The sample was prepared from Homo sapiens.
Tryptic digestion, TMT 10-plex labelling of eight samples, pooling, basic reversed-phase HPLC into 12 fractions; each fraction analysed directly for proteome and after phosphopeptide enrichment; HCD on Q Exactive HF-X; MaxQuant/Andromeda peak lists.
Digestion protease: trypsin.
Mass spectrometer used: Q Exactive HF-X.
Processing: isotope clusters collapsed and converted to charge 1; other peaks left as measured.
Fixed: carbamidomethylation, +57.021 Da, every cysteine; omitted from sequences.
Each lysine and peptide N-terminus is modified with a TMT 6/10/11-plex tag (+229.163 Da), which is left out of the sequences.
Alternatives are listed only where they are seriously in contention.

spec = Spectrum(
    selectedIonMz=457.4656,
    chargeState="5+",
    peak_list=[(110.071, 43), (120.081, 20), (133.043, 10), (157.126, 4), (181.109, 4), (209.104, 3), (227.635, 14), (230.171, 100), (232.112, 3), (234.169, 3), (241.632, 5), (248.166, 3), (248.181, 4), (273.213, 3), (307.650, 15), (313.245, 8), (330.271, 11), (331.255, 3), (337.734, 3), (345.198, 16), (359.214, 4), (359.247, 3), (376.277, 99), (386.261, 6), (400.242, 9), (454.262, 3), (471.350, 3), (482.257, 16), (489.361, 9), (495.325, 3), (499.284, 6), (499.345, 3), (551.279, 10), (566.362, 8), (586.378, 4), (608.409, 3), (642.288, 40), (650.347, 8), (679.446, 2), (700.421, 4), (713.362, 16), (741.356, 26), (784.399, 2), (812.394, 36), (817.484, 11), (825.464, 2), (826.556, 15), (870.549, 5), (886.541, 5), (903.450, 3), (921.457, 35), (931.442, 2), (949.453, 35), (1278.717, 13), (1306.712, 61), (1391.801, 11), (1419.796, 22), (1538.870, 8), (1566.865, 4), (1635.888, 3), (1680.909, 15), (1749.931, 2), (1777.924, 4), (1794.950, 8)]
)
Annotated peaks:
376.277 → y1
489.361 → y2
345.198 → b1
482.257 → b2
241.632 → b2++
642.288 → b3
741.356 → b4
812.394 → b5
949.453 → b6
1306.712 → b7
1419.796 → b8
1566.865 → b9
1680.909 → b10
1794.950 → b11
359.247 → y1-NH3
471.350 → y2-H2O
586.378 → y3-NH3
700.421 → y4-NH3
931.442 → b6-H2O
1777.924 → b11-NH3
454.262 → a2
713.362 → a4
784.399 → a5
921.457 → a6
1278.717 → a7
1391.801 → a8
1538.870 → a9
181.109 → internal AH-CO
209.104 → internal AH
495.325 → internal HK
566.362 → internal AHK
608.409 → internal HKL
679.446 → internal AHKL
110.071 → H immonium
120.081 → F immonium
133.043 → C(cam) immonium
230.171 → cleaved tag
Possible identities:
* DHCVAHKLFNNLK, 0.99
Chemical formula: C94[13C]12H170N25[15N]3O25S | Monoisotopic mass: 2282.2926 Da | Bond coverage: 12 of 12 | Measured neutral mass: 2282.292 Da